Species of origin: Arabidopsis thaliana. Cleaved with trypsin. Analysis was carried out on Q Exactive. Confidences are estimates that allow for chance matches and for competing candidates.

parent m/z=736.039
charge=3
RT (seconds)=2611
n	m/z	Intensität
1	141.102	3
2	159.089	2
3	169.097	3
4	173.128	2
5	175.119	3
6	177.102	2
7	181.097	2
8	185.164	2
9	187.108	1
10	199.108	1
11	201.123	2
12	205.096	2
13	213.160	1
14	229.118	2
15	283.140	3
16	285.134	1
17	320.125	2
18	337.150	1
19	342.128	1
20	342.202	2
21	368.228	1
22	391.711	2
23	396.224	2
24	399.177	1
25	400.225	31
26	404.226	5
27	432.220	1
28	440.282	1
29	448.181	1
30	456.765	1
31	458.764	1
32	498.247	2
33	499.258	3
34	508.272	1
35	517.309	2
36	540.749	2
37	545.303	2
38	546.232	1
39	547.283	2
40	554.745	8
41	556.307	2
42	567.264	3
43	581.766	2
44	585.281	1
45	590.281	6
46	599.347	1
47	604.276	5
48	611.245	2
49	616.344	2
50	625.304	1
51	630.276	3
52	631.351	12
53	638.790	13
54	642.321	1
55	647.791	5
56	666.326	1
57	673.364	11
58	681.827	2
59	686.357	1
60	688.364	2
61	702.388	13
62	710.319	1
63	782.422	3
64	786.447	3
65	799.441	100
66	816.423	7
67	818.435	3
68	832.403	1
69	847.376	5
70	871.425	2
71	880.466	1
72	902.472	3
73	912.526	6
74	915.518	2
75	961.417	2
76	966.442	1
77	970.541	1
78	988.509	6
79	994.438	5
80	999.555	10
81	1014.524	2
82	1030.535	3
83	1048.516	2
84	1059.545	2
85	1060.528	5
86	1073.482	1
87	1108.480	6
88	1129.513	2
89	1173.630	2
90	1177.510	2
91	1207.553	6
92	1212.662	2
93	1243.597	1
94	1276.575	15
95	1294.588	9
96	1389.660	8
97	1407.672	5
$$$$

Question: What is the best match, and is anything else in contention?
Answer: FGDQYVHFNVSIPANITQR
Conf.: secure, 99%

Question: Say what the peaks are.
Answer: 141.10 (internal PA-CO); 169.10 (internal PA); 173.13 (internal SI-CO); 175.12 (y1); 177.10 (a2); 187.11 (internal VS); 201.12 (internal SI); 205.10 (b2); 283.14 (internal PAN); 285.13 (internal HF); 320.13 (b3); 391.71 (y7-NH3^2); 396.22 (internal IPAN); 399.18 (internal HFN); 400.23 (y7^2); 404.23 (y3); 448.18 (b4); 456.77 (y8^2); 498.25 (internal VHFN); 517.31 (y4); 546.23 (b9-NH3^2); 554.75 (b9^2); 604.28 (b10^2); 611.25 (b5); 631.35 (y5); 638.79 (b11-H2O^2); 647.79 (b11^2); 702.39 (y6); 710.32 (b6); 782.42 (y7-NH3); 799.44 (y7); 847.38 (b7); 912.53 (y8); 966.44 (a8); 994.44 (b8); 999.56 (y9); 1108.48 (b9); 1207.55 (b10); 1212.66 (y11); 1276.58 (b11-H2O); 1294.59 (b11); 1389.66 (b12-H2O); 1407.67 (b12)

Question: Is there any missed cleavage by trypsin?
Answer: Missed sites: 0.